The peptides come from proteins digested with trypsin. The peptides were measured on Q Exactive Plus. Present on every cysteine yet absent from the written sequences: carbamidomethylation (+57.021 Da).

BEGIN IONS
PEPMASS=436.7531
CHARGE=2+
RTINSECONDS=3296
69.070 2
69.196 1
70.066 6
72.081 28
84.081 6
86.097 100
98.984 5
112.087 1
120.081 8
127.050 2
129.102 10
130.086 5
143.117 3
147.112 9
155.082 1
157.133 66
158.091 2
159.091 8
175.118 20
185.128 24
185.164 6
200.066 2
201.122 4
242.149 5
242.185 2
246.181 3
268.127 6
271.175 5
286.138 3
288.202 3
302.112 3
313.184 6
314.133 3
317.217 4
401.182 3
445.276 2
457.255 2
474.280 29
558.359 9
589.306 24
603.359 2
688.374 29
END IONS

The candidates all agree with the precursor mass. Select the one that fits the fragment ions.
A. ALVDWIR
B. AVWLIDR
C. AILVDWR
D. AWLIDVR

Candidate A, ALVDWIR. The matched b and y ions number 6 for A, 1 for B, 3 for C and 1 for D.

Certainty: near certain, 99%
Assignments:
Imm-V 72.081
Imm-L/I 86.097
Imm-R-NH3 112.087
a2 157.133
y1-NH3 158.091
Imm-W 159.091
y1 175.118
b2 185.128
y2-NH3 271.175
y2 288.202
int(DW) 302.112
int(VDW) 401.182
y3-NH3 457.255
y3 474.280
y4 589.306
y5 688.374